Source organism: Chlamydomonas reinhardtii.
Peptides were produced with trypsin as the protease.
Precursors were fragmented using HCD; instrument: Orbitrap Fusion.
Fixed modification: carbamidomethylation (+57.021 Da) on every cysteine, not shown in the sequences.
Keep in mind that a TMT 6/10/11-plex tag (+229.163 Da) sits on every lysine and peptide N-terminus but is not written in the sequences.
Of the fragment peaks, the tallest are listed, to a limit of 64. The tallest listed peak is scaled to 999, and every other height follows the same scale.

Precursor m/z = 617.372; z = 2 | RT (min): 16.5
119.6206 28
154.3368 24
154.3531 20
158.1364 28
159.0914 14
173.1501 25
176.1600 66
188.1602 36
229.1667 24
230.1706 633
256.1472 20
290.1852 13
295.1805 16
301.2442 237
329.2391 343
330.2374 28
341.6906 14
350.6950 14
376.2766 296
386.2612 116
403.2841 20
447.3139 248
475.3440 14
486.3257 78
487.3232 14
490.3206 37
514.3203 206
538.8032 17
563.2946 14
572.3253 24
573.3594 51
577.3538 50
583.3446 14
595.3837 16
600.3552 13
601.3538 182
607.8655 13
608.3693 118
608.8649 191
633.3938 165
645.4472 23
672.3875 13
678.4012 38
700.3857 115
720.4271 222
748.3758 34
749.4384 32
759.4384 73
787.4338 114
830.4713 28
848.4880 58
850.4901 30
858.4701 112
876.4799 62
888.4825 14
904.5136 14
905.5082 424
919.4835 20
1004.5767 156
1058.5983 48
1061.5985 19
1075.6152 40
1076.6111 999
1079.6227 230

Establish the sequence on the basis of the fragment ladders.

Neutral precursor mass: 1232.729 Da, from m/z 617.372 at charge 2+.

The y ladder begins at 19.018 (water plus a proton) and is read from the C-terminus:
y1 376.2766: +357.2588 = K(+229.16)
y2 447.3139: +71.0373 = A
y3 633.3938: +186.0799 = W
y4 720.4271: +87.0333 = S
y5 848.4880: +128.0609 = Q
y6 905.5082: +57.0202 = G
The whole peptide (MH+) lies 328.23 above the last y ion, matching V with the terminal +229.16

b series, read from the N-terminus, starting from a proton (1.007):
b1 329.2391: +328.2318 = V with the terminal +229.16
b2 386.2612: +57.0221 = G
b3 514.3203: +128.0591 = Q
b4 601.3538: +87.0335 = S
b5 787.4338: +186.0800 = W
b6 858.4701: +71.0363 = A
MH+ less water exceeds the last b ion by 357.26, corresponding to K(+229.16)

It matches VGQSWAK, which is 1232.728 Da by calculation.

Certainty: confident
Fragment ions:
159.09  Imm-W
230.17  cleaved tag
301.24  a1
329.24  b1
376.28  y1
386.26  b2
447.31  y2
486.33  a3
514.32  b3
573.36  a4
583.34  b4-H2O
601.35  b4
608.37  precursor-H2O^2
608.86  precursor-NH3^2
633.39  y3
720.43  y4
759.44  a5
787.43  b5
830.47  y5-H2O
848.49  y5
858.47  b6
888.48  y6-NH3
905.51  y6